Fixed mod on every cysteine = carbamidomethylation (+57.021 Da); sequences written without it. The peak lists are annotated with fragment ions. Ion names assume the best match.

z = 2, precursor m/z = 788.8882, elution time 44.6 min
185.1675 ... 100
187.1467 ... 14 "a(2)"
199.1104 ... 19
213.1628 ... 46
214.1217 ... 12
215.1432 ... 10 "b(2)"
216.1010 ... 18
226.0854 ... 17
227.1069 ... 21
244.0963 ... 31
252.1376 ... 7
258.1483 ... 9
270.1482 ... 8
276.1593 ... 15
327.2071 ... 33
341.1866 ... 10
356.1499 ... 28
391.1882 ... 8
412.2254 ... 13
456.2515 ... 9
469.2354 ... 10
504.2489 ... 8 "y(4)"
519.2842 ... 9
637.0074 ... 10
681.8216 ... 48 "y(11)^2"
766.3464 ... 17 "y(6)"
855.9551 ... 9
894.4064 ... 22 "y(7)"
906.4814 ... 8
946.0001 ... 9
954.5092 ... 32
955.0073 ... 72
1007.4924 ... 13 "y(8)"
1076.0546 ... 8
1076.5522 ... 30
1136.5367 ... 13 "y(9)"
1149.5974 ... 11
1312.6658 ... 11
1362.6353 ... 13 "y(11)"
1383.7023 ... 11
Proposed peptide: ITPEEIQFDEAER (confidence 99%)
Molecular formula: C68H105N17O26
Precursor mass error: +12.8 ppm
Backbone bonds with an ion: 6 of 12
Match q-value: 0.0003
Apparently also in the isolation window: IVNEPTAAALAYGLDKTDKDEK (3+, m/z 788.09): 213.16 = b(2); 276.16 = y(2); 327.21 = b(3); 391.19 = y(3); 456.25 = b(4); 519.28 = y(4)

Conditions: The proteins had been digested by trypsin. Which instrument and fragmentation? Q Exactive HF-X and HCD.